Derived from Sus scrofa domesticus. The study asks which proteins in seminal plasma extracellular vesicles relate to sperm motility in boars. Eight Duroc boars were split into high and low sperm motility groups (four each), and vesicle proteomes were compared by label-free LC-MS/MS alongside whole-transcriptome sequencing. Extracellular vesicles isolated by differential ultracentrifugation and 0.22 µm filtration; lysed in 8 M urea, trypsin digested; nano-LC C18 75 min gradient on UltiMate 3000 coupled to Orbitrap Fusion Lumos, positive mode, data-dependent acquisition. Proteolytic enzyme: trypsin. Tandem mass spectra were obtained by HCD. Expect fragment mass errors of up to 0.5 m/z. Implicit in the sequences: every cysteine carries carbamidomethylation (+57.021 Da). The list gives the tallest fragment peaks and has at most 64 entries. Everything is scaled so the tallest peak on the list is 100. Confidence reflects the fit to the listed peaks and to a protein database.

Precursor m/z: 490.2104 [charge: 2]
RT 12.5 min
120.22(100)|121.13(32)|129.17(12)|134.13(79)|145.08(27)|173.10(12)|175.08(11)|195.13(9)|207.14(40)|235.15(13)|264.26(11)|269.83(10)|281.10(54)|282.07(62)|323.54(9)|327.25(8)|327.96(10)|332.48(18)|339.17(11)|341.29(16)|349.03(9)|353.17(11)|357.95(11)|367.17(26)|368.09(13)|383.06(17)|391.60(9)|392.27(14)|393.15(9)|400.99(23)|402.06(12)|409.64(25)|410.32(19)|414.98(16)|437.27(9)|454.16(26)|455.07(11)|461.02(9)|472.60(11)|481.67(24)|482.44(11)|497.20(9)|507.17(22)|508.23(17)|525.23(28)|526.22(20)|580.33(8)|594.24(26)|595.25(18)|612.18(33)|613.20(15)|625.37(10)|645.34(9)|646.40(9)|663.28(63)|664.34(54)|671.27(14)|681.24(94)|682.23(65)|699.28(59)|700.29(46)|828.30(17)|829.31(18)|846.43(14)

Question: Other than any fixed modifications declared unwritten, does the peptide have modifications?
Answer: No, nothing to report.

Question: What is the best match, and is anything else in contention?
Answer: TAGHSASSFD
Confidence: very high

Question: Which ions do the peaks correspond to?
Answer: 120.22 (immonium F), 681.24 (b8-H2O), 134.13 (y1), 699.28 (b8), 281.10 (y2), 612.18 (b7), 525.23 (b6), 145.08 (a2), 594.24 (b7-H2O), 367.17 (b4), 454.16 (b5), 507.17 (b6-H2O), 526.22 (y5), 828.30 (b9-H2O), 613.20 (y6), 846.43 (b9), 368.09 (y3), 173.10 (b2), 339.17 (a4)

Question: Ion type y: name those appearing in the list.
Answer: y1, y2, y3, y5 and y6.

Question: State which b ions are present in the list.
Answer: b2, b4, b5, b6, b7, b8 and b9.

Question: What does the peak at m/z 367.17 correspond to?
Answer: The signal at m/z 367.17 corresponds to b4, namely the first 4 residues (TAGH), charge 1+.

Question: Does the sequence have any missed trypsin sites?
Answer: None.